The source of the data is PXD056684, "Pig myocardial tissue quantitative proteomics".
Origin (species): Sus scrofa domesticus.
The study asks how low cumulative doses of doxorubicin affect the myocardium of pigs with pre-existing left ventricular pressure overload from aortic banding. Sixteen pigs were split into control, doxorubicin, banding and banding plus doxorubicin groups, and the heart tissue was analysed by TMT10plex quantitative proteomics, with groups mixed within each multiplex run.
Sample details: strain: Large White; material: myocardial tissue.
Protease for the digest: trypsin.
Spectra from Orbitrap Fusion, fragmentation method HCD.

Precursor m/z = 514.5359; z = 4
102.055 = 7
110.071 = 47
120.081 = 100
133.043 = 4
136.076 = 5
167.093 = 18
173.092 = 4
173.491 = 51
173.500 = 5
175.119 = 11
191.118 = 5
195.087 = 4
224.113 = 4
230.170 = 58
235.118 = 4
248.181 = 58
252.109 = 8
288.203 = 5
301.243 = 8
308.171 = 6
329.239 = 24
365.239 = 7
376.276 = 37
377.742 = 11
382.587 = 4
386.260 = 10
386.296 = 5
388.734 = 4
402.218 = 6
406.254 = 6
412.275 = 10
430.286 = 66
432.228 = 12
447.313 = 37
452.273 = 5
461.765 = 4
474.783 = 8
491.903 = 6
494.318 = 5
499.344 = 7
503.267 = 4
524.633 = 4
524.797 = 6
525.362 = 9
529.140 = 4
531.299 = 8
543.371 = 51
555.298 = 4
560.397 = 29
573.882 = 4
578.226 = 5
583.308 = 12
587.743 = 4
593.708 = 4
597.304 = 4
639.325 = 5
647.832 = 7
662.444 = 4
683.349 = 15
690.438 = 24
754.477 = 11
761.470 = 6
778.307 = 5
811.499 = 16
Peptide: [TMT6plex]-VTIFAEGC[Carbamidomethyl]HGH[Carbamidomethyl]LAK[TMT6plex], probable, 90%
Explained intensity: 70%; Neutral mass: 2054.114 Da; Stretches of unproven order: G7-C8
Peak assignments: 102.055 imm. E; 110.071 imm. H; 120.081 imm. F; 133.043 imm. C(cam); 167.093 int. HG-CO; 195.087 int. HG; 224.113 int. GH[Carbamidomethyl]-CO; 230.170 intact tag; 252.109 int. GH[Carbamidomethyl]; 301.243 a1; 308.171 int. H[Carbamidomethyl]L; 329.239 b1; 376.276 y1; 377.742 y4(2+); 406.254 y5(2+); 412.275 b2-H2O; 430.286 b2; 447.313 y2; 474.783 y6(2+); 525.362 b3-H2O; 543.371 b3; 560.397 y3; 583.308 y8(2+); 647.832 y9(2+); 662.444 a4; 683.349 y10(2+); 690.438 b4; 754.477 y4; 761.470 b5; 811.499 y5